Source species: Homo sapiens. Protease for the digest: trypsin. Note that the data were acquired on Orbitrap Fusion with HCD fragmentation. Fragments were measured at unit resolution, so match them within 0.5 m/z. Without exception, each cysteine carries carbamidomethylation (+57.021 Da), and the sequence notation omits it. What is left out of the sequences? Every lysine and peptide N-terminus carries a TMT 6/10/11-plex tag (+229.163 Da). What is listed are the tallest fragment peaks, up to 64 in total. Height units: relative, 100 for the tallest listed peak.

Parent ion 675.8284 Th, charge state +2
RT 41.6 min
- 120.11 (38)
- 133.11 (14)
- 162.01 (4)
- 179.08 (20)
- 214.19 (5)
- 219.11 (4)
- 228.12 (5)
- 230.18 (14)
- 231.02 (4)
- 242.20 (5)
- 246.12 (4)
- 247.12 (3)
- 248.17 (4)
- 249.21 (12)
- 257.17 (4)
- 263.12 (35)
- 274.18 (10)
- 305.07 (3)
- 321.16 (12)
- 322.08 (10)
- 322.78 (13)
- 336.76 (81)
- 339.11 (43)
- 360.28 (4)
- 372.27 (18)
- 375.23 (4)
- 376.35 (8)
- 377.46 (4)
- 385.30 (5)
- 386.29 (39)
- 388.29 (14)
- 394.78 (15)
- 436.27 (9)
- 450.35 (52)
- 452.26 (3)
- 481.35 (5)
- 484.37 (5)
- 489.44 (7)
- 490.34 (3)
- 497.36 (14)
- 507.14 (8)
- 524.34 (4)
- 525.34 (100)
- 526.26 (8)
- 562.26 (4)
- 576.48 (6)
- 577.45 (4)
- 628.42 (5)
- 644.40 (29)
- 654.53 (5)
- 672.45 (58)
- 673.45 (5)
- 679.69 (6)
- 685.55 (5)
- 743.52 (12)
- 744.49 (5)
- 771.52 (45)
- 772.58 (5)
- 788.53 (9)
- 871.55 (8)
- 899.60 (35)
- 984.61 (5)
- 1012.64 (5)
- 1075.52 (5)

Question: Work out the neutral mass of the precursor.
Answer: The m/z less the proton mass (1.00728), all multiplied by 2, is 1349.642 Da.

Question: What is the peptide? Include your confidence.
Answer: {"GTHFVQLCC": 0.99}

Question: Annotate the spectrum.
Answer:
179.08: y1+
339.11: y2+
452.26: y3+
388.29: b2+
525.34: b3+
672.45: b4+
336.76: b4++
771.52: b5+
386.29: b5++
899.60: b6+
450.35: b6++
1012.64: b7+
321.16: y2-H2O+
562.26: y4-H2O+
654.53: b4-H2O+
360.28: a2+
497.36: a3+
644.40: a4+
743.52: a5+
871.55: a6+
984.61: a7+
120.11: imm(F)
526.26: b3+ 13C
673.45: b4+ 13C
772.58: b5+ 13C

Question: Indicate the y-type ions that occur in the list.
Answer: y1, y2 and y3.

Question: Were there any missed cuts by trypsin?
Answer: Count: 0.

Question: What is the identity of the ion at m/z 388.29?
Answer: m/z 388.29 is assigned as b2+, that is, the first 2 residues (GT), charge 1+.